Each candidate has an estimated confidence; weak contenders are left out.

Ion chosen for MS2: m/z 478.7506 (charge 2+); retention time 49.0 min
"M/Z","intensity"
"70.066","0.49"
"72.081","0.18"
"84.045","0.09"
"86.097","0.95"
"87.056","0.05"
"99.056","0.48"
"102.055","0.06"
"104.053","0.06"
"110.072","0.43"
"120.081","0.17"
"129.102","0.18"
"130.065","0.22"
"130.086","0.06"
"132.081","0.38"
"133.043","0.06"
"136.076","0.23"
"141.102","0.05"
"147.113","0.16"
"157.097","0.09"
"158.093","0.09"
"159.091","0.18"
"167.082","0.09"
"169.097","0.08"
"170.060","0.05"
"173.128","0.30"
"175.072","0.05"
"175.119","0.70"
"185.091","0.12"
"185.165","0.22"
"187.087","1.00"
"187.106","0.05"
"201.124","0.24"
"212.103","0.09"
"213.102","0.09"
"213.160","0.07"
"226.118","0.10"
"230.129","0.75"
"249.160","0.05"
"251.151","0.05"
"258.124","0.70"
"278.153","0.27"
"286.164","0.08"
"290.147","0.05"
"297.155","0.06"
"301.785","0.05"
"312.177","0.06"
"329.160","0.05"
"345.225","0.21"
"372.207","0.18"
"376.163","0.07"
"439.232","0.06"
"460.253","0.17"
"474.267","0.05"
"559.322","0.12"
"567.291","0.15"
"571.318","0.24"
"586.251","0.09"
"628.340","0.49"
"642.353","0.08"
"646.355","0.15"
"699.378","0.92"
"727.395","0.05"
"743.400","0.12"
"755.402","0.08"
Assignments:
mz,ion
175.119,y1 +R
290.147,y2 +D
474.267,y4 +AL
571.318,y5 +P
286.164,y5(2+)
628.340,y6 +G
699.378,y7 +A
258.124,b2 +AW
329.160,b3 +A
158.093,y1-NH3
230.129,a2
141.102,int(PA-CO)
169.097,int(PA)
226.118,int(AGP)
297.155,int(AGPA)
70.066,immonium P
86.097,immonium L/I
159.091,immonium W
Ranked matches:
1) AWAGPALDR [99%]
PTMs: none
Formula: C43H65N13O12
Calculated mass: 955.4876 Da
Error: -1.0 ppm
Matched intensity: 45%
Bond coverage: 6 of 8
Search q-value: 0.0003
Precursor neutral mass: 955.487 Da

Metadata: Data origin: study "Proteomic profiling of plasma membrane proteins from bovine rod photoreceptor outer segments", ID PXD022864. The study's record names Bos taurus and Mus musculus. Sample conditions: material: retina serial section; section number: 2. enzyme=trypsin. Instrument = Q Exactive HF; fragmentation = HCD.